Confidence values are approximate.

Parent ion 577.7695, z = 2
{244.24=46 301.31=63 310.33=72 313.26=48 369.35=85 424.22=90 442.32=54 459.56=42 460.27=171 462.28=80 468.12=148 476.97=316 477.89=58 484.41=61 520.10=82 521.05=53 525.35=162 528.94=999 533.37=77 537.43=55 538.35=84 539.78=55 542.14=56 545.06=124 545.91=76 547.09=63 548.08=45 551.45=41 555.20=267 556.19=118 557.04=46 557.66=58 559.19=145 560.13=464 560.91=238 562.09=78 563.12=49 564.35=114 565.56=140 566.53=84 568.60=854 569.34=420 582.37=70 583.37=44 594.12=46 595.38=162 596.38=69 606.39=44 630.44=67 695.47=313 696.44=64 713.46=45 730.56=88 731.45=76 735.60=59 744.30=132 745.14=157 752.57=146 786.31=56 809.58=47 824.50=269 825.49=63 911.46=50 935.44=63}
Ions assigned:
310.33	y2
424.22	y3
525.35	y4
582.37	y5
695.47	y6
824.50	y7
476.97	y8^2
460.27	b4
630.44	b6
564.35	y5-H2O
935.44	y8-NH3
313.26	b3-H2O
442.32	b4-H2O
713.46	b7-H2O
568.60	prec-H2O^2
696.44	y6+i
825.49	y7+i
Ranking:
  DSQELGTNYK - 99%
Molecular formula: C48H75N13O20 | Precursor error: -0.6 ppm | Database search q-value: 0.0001

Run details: The sample was taken from Magallana gigas. Experimental condition: material: gill mitochondria; extract: phosphoprotein-enriched mitochondrial proteins. Enzymatic digestion was performed using trypsin. Fragments were measured at unit resolution, so match them within 0.5 m/z.